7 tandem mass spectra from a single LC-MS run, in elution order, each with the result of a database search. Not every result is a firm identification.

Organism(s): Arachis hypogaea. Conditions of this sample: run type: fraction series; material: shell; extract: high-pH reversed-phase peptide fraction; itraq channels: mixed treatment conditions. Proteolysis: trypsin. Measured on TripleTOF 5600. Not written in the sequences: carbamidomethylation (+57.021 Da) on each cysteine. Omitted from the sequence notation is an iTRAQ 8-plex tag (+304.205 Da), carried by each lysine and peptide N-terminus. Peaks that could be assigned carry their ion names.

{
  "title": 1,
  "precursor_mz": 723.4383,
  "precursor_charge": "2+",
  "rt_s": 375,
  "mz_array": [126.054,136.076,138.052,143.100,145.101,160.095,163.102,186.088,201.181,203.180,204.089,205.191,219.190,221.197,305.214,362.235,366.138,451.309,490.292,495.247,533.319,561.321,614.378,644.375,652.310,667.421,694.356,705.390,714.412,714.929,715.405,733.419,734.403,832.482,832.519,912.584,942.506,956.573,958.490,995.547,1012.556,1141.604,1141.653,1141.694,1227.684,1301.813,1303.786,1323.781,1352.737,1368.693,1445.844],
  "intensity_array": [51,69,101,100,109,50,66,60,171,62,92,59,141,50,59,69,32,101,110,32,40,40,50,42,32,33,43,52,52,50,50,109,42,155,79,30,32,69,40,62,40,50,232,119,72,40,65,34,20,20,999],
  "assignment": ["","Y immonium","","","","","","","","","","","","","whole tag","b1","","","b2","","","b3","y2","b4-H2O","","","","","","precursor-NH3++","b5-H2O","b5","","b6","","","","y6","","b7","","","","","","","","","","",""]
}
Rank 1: GQATAVYK (confidence 0.99)

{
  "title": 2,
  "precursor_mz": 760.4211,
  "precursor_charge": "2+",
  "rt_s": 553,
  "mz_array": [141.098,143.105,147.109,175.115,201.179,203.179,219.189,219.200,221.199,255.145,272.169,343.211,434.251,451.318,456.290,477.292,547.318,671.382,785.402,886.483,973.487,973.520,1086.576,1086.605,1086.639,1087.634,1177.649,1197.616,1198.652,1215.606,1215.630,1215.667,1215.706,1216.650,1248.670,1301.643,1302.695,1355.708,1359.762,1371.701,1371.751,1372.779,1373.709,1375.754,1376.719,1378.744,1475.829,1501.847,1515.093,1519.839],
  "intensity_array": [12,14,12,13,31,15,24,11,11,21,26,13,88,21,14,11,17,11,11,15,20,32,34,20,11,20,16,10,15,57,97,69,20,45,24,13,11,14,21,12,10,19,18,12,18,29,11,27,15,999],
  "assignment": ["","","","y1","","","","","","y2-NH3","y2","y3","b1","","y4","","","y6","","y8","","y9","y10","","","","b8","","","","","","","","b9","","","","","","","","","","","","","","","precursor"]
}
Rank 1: ELSTNSQLAPR (confidence 0.90)

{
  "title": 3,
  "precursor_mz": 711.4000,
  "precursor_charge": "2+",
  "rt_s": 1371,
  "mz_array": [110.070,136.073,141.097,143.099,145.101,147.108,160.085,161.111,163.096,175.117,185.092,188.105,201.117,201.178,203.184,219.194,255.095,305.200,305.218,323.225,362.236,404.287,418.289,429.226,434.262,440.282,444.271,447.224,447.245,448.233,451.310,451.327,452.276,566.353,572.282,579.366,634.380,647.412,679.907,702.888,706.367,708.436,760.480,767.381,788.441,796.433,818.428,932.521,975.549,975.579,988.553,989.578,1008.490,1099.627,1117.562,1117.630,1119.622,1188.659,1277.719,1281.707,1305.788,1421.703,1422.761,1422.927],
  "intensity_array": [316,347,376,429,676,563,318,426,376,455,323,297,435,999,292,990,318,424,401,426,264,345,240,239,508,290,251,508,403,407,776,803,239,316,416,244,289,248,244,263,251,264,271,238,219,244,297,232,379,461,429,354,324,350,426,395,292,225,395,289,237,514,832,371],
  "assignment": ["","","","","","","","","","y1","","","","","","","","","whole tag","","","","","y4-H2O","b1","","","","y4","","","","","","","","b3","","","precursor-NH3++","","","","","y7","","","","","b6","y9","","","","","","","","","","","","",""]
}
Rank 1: ESLLIDASNR (confidence 0.90)

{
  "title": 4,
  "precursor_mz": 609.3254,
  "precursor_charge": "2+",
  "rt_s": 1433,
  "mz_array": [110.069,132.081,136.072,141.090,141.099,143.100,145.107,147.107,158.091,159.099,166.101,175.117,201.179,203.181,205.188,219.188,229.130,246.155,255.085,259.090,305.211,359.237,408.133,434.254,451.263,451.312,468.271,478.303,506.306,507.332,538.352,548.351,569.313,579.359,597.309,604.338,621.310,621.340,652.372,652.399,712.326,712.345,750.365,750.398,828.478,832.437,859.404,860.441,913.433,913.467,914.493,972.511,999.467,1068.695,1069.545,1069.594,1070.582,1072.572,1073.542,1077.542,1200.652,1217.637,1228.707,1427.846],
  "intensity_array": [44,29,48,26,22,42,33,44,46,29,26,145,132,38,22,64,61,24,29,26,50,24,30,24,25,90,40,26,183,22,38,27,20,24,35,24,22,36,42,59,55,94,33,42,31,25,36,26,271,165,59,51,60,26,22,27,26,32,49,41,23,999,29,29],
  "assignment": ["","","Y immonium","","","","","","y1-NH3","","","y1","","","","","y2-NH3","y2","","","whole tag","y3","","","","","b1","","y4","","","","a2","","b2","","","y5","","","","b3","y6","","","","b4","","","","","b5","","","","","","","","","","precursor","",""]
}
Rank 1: YEDFIAR (confidence 0.99)

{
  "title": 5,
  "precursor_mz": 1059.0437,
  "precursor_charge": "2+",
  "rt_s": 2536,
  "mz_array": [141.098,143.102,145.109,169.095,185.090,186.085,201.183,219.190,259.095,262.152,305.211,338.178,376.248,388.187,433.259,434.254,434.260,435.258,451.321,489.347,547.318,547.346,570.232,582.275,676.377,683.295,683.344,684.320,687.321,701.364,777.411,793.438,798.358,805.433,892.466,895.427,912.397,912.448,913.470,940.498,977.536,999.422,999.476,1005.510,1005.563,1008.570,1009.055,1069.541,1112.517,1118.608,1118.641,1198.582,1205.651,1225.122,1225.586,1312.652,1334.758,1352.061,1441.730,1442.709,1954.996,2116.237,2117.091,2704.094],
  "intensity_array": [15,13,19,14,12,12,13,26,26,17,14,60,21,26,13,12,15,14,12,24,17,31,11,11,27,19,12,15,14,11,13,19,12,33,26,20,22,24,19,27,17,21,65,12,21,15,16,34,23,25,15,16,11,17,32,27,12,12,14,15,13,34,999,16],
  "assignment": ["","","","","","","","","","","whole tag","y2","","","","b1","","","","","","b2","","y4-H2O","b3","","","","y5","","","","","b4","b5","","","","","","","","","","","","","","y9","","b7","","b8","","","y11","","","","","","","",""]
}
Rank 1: ELEESLISPQSFDRY (confidence 0.90)

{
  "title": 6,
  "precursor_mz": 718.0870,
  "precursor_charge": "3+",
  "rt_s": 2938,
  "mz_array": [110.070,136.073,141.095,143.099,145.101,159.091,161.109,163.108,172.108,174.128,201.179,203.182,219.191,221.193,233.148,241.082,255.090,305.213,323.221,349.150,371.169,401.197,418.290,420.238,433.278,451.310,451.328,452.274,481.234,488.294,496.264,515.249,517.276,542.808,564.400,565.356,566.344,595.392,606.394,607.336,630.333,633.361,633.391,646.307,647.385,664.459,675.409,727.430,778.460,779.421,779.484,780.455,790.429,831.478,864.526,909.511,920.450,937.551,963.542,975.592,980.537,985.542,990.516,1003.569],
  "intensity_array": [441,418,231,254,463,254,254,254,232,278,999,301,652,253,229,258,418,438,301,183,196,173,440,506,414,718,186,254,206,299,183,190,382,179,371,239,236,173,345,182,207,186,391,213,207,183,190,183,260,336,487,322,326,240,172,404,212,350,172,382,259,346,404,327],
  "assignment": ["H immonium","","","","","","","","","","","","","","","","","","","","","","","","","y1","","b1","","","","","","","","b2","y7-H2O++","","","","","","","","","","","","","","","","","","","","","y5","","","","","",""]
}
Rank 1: FLVDHSVLPLFEK (confidence 0.75)

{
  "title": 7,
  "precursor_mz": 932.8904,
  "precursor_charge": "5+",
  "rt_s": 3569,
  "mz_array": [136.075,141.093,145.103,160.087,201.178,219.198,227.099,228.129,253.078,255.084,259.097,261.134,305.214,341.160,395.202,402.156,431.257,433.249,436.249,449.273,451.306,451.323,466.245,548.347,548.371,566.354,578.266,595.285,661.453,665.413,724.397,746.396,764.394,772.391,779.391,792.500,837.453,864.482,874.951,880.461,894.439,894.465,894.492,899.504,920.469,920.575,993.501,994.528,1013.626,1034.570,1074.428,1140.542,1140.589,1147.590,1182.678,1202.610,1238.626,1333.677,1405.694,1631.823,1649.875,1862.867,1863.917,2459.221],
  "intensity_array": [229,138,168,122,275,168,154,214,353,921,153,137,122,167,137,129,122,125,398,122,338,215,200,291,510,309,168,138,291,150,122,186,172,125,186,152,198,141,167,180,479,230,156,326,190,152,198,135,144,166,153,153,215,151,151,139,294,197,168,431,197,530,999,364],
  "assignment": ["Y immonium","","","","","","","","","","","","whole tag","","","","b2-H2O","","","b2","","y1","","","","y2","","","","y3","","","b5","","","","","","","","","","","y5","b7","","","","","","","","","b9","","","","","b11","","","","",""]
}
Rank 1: GSPMSVGNLEELIDENHAIVSSSVGPEYYVGILSFVDK (confidence 0.60)